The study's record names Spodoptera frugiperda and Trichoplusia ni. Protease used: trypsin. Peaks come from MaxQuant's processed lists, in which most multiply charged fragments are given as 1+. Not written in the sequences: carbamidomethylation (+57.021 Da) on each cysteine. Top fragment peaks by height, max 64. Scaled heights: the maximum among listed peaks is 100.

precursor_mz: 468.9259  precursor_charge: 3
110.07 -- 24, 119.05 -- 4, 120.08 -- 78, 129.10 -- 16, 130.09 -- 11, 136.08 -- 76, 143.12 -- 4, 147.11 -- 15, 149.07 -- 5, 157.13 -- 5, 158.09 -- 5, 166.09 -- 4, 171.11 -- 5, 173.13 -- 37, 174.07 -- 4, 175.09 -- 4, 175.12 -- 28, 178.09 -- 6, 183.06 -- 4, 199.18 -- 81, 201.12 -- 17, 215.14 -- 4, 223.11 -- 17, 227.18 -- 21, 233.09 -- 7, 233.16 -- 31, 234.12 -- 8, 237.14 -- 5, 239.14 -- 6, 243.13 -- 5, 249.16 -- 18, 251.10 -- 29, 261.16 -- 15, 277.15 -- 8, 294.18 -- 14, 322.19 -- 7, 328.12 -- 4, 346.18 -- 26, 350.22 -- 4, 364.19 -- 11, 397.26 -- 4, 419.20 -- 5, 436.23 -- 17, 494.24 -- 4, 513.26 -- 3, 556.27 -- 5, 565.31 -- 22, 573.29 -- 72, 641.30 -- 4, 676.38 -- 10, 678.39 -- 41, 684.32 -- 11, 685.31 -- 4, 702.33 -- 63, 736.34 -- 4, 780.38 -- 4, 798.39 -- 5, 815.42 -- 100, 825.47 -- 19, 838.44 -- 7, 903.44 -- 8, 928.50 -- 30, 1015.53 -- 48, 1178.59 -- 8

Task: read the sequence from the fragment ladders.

The 3+ precursor ion, m/z 468.9259, has neutral mass 1403.756 Da.

y series, C-terminal end first, starting from the mass of water plus a proton (19.018):
y1 175.12: +156.10 = R
y2 322.19: +147.07 = F
y3 436.23: +114.04 = N
y4 573.29: +137.06 = H
y5 702.33: +129.04 = E
y6 815.42: +113.09 = L/I
y7 928.50: +113.08 = L/I
y8 1015.53: +87.03 = S
y9 1178.59: +163.06 = Y
The gap from the last y ion to the whole peptide (MH+) is 226.17, which corresponds to tentatively L/I + L/I

Putting the steps together: <226.17>YSLLEHNFR. This is not a full sequence. Leu and Ile weigh the same, so both are written L.

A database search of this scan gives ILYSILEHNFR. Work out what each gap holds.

IL weighs 226.168, for the gap of 226.17.
Total: 1403.756 Da calculated, 1403.756 Da from the precursor.

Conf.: 0.99
Ion assignments: {"815.42": "y6", "199.18": "a2", "120.08": "imm F", "136.08": "imm Y", "573.29": "y4", "702.33": "y5", "1015.53": "y8", "173.13": "int SI-CO", "928.50": "y7", "251.10": "int YS", "175.12": "y1", "346.18": "int LYS-H2O", "110.07": "imm H", "227.18": "b2", "249.16": "int LY-CO", "223.11": "int YS-CO", "201.12": "int SI", "436.23": "y3", "684.32": "y5-H2O", "364.19": "int LYS", "277.15": "int LY", "1178.59": "y9", "322.19": "y2", "233.09": "int YS-H2O", "419.20": "y3-NH3", "556.27": "y4-NH3", "158.09": "y1-NH3", "243.13": "int LE", "798.39": "y6-NH3", "215.14": "int LE-CO", "494.24": "int LEHN", "685.31": "y5-NH3"}